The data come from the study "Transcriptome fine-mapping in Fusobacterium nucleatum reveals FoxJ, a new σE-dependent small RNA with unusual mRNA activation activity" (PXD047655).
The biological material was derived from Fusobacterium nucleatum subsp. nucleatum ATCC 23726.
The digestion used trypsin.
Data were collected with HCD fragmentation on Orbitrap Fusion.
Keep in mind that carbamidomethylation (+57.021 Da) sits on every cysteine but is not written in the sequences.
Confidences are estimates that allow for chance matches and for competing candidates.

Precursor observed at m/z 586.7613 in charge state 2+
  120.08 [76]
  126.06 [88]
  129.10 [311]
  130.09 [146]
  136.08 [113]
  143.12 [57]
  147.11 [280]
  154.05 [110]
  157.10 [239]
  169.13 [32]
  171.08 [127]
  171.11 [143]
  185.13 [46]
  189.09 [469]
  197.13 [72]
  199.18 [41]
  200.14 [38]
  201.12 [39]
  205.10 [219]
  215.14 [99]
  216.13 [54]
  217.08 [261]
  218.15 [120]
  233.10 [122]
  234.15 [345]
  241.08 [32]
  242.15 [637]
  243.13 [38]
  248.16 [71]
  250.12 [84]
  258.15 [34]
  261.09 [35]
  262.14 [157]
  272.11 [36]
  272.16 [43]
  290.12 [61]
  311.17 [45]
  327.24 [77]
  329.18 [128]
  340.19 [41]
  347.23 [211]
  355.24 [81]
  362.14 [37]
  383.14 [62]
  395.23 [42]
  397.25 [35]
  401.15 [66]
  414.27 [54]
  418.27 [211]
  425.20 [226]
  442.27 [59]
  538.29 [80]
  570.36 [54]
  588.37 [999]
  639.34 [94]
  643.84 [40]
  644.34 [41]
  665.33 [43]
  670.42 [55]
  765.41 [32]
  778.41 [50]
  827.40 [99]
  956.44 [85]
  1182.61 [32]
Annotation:
147.11: y1
262.14: y2
425.20: y3
538.29: y4
639.34: y5
827.40: y7
956.44: y8
217.08: b2
129.10: y1-H2O
130.09: y1-NH3
189.09: a2
272.11: internal GMT-H2O
290.12: internal GMT
136.08: imm. Y
Likeliest peptide: SEEGMTLYDK
Estimated confidence: very strong, 99%
PTMs: none | Chemical formula: C49H77N11O20S | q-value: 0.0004 | Protein's organism: Fusobacterium nucleatum | Precursor neutral mass: 1171.508 Da | Residues the ladder does not order: S1-E2, G4-M5